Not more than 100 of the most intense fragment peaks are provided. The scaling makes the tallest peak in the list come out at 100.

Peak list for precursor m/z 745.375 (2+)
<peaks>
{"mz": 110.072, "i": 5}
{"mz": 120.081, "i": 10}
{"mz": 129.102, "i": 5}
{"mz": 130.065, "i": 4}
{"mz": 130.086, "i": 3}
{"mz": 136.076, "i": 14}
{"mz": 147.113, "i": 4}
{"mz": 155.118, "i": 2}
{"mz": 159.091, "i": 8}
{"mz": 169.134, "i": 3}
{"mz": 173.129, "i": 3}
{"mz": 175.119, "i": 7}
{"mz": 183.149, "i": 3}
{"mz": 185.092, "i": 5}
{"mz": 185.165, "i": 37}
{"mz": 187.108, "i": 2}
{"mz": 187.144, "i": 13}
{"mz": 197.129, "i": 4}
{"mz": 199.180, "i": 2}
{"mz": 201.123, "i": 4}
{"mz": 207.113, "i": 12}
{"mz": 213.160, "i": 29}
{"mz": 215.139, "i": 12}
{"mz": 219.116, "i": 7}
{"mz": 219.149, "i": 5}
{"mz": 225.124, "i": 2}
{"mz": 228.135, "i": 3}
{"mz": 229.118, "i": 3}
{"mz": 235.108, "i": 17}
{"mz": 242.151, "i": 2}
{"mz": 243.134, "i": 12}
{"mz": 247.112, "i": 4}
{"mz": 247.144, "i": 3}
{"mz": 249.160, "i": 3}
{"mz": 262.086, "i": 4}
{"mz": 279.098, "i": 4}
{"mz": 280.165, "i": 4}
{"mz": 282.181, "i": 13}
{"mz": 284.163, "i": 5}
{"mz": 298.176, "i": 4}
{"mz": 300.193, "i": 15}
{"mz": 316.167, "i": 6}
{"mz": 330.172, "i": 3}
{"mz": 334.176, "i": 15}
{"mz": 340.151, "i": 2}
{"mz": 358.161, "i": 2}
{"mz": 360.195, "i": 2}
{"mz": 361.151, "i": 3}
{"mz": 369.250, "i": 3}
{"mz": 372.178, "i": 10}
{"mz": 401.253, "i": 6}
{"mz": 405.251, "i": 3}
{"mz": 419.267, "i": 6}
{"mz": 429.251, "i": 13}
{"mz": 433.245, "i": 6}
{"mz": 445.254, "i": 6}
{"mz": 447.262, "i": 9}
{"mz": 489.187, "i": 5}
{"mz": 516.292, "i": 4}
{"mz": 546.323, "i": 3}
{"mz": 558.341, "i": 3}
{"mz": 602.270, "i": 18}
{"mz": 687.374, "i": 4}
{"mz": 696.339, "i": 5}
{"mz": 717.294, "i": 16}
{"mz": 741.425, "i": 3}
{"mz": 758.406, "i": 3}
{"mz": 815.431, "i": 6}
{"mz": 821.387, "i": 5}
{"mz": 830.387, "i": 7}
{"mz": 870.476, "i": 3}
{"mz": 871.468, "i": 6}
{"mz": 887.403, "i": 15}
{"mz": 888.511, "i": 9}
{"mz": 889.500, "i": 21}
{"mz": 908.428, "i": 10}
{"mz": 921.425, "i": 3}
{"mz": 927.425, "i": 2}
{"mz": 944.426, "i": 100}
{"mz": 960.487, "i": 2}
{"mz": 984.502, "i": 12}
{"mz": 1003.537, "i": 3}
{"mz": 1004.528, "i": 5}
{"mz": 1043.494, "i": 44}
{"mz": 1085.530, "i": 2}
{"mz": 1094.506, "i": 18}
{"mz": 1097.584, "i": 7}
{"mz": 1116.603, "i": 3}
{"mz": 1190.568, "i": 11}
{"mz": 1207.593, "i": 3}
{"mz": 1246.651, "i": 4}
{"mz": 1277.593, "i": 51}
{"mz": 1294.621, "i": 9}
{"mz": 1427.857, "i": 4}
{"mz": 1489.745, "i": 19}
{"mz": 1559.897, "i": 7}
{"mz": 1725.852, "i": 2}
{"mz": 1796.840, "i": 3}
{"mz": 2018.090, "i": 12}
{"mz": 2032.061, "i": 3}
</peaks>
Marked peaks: y9 = 944.426; y12 = 1277.593; y10 = 1043.494; a2 = 185.165; b2 = 213.160; precursor = 1489.745; y5 = 602.270; internal SF = 235.108; y6 = 717.294; b3 = 300.193; y8 = 887.403; internal VSF = 334.176; b3-H2O = 282.181; b4-H2O = 429.251; internal SF-CO = 207.113; y11 = 1190.568; imm F = 120.081; b4 = 447.262; y7 = 830.387; y1 = 175.119; internal VSF-H2O = 316.167; a4 = 419.267; internal VSFV = 433.245; y4 = 489.187; internal FV-CO = 219.149; internal ID-CO = 201.123; b9-H2O = 870.476; internal GGI = 228.135; b5 = 546.323; internal ID = 229.118; internal FV = 247.144; internal VS = 187.108
Candidate: IVSFVGGIDLC[+57.0215]D[-18.0106]GR (low, 45%); alternatively IVSFVGGLDLC[+57.0215]D[-18.0106]GR (low, 45%)
I/L variants: identical fragment masses.

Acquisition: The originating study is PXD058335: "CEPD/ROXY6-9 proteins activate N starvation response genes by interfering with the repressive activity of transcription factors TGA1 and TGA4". The origin of the sample is Arabidopsis thaliana. Digestion was done with trypsin. Instrument for these spectra: Q Exactive HF. Charge deconvolution was applied to those fragments whose charge was readable.